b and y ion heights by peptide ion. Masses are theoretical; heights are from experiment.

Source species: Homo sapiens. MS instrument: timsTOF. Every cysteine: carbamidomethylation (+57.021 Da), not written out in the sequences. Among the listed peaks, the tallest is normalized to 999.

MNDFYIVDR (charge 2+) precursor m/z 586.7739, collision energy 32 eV
246.09/166[b2]  290.15/223[y2]  361.12/194[b3]  389.21/296[y3]  502.30/248[y4]  508.19/104[b4]  665.36/999[y5]  671.25/173[b5]
812.43/173[y6]  883.40/144[b7]  927.46/310[y7]  1041.50/375[y8]

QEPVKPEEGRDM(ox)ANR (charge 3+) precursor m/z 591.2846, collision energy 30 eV
258.11/185[b2]  355.16/127[b3]  360.20/146[y3]  418.20/205[y7^2]  507.23/292[y4]  595.76/554[y10^2]  622.26/177[y5]  633.31/59[b11^2]
659.81/229[y11^2]  709.35/105[y12^2]  757.87/999[y13^2]  799.37/85[b14^2]  808.42/111[b7]

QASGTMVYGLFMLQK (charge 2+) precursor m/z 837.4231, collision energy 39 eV
200.10/791[b2]  275.17/177[y2]  287.14/338[b3]  388.26/555[y3]  445.20/362[b5]  519.30/346[y4]  576.24/240[b6]  666.36/547[y5]
675.31/287[b7]  779.45/307[y6]  836.47/999[y7]  838.38/421[b8]  895.40/370[b9]  999.53/468[y8]  1008.48/228[b10]  1098.60/523[y9]
1155.55/197[b11]  1229.64/252[y10]  1286.59/165[b12]  1330.69/130[y11]  1387.71/319[y12]  1399.67/315[b13]  1474.74/271[y13]  1545.78/138[y14]

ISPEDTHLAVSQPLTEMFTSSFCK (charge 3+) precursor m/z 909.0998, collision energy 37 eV
271.13/220[y4^2]  307.14/196[y2]  427.22/129[b4]  454.21/478[y3]  482.74/203[b9^2]  532.27/379[b10^2]  541.24/298[y4]  542.25/234[b5]
575.79/264[b11^2]  619.27/498[y10^2]  628.28/999[y5]  639.82/511[b12^2]  643.29/210[b6]  675.81/417[y11^2]  688.35/515[b13^2]  724.33/931[y12^2]
729.32/556[y6]  744.89/379[b14^2]  780.35/247[b7]  788.36/345[y13^2]  795.41/207[b15^2]  831.88/376[y14^2]  859.93/311[b16^2]  876.39/467[y7]
881.41/311[y15^2]  893.44/345[b8]  925.45/410[b17^2]  964.47/281[b9]  973.47/467[y17^2]  998.99/518[b18^2]  1007.43/268[y8]  1042.00/190[y18^2]
1049.51/288[b19^2]  1063.54/132[b10]  1092.53/122[y19^2]  1093.03/119[b20^2]  1136.48/142[y9]  1136.54/268[b21^2]  1150.57/112[b11]  1214.56/291[y21^2]
1237.52/474[y10]  1263.09/213[y22^2]  1278.63/556[b12]  1290.09/268[b23^2]  1306.60/311[y23^2]  1350.61/135[y11]  1375.69/166[b13]  1447.66/142[y12]
1488.77/210[b14]  1589.82/98[b15]

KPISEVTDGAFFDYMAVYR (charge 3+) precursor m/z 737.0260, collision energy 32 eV
338.18/326[y2]  401.70/400[y6^2]  426.27/218[b4]  437.25/277[y3]  499.76/670[b10^2]  508.29/329[y4]  532.75/224[y8^2]  555.31/135[b5]
573.30/295[b11^2]  606.28/470[y9^2]  639.33/999[y5]  641.80/135[y10^2]  646.83/341[b12^2]  654.38/151[b6]  704.34/504[b13^2]  755.43/246[b7]
778.35/360[y13^2]  785.87/360[b14^2]  802.39/120[y6]  851.40/141[b15^2]  870.46/314[b8]  917.42/627[y7]  927.48/126[b9]  998.52/768[b10]
1064.49/443[y8]  1145.58/812[b11]  1211.56/117[y9]  1292.65/83[b12]  1407.68/194[b13]

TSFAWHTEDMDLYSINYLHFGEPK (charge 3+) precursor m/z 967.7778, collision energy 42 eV
244.17/525[y2]  336.16/604[b3]  357.68/446[y6^2]  407.19/869[b4]  414.22/920[y7^2]  430.23/423[y4]  495.76/728[y8^2]  552.78/508[y9^2]
577.30/457[y5]  593.27/390[b5]  609.32/999[y10^2]  652.84/316[y11^2]  661.26/350[b11^2]  714.36/254[y6]  730.33/316[b6]  734.37/367[y12^2]
799.34/705[b13^2]  827.44/423[y7]  831.38/220[b7]  842.85/271[b14^2]  848.42/435[y14^2]  899.39/316[b15^2]  913.94/705[y15^2]  956.41/587[b16^2]
960.42/378[b8]  971.46/181[y16^2]  990.50/248[y8]  1037.95/395[b17^2]  1075.45/209[b9]  1086.50/610[y18^2]  1094.49/339[b18^2]  1104.55/361[y9]
1155.03/954[y19^2]  1163.02/581[b19^2]  1206.49/248[b10]  1217.63/164[y10]  1236.55/722[b20^2]  1248.07/626[y20^2]  1265.06/412[b21^2]  1283.59/277[y21^2]
1304.66/305[y11]  1321.52/390[b11]  1329.58/446[b22^2]  1434.60/299[b12]  1467.73/198[y12]  1597.66/164[b13]

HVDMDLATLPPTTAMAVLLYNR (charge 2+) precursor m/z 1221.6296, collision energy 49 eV
289.16/999[y2]  452.23/583[y3]  711.31/630[b6]  996.48/820[b9]  1446.78/606[y13]

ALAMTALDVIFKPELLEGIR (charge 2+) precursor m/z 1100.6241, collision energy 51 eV
886.47/999[b9]  926.53/537[y8]  999.55/612[b10]  1146.62/687[b11]  1201.69/784[y10]  1314.78/623[y11]  1413.85/505[y12]

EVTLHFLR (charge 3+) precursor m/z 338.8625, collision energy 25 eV
286.67/419[y4^2]  288.20/294[y2]  435.27/277[y3]  572.33/366[y4]  685.41/999[y5]

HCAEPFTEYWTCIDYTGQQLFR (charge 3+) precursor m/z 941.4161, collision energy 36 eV
298.10/391[b2]  322.19/664[y2]  425.23/536[y7^2]  435.27/619[y3]  498.18/999[b4]  563.33/396[y4]  564.28/787[y9^2]  568.23/508[b9^2]
620.82/229[y10^2]  661.27/664[b10^2]  691.39/441[y5]  700.84/469[y11^2]  711.79/569[b11^2]  742.30/301[b6]  748.41/926[y6]  751.36/491[y12^2]
791.81/943[b12^2]  843.35/335[b7]  844.40/335[y13^2]  848.35/374[b13^2]  849.46/971[y7]  905.86/659[b14^2]  925.93/463[y14^2]  972.39/407[b8]
987.40/419[b15^2]  1012.52/290[y8]  1037.92/329[b16^2]  1127.55/714[y9]  1130.46/720[b18^2]  1135.45/441[b9]  1163.04/558[y18^2]  1194.49/407[b19^2]
1240.63/246[y10]  1251.03/631[b20^2]  1321.53/335[b10]  1324.56/340[b21^2]  1400.66/301[y11]  1422.58/363[b11]  1501.71/246[y12]  1695.69/268[b13]

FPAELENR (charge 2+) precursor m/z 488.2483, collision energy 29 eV
245.13/78[b2]  289.16/150[y2]  418.20/184[y3]  445.21/134[b4]  531.29/154[y4]  558.29/114[b5]  660.33/228[y5]  731.37/999[y6]
828.42/348[y7]

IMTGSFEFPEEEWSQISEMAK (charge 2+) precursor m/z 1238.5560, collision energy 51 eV
349.19/692[y3]  490.23/999[b5]  565.27/607[y5]  766.34/300[b7]  806.41/630[y7]  893.44/423[y8]  913.41/761[b8]  1079.52/269[y9]
1139.51/722[b10]  1268.55/377[b11]  1563.70/607[y13]

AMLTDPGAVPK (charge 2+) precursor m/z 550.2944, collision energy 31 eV
244.17/102[y2]  316.17/194[b3]  343.23/217[y3]  417.22/160[b4]  532.24/213[b5]  568.35/421[y6]  683.37/227[y7]  757.35/150[b8]
784.42/999[y8]  856.42/139[b9]  897.50/247[y9]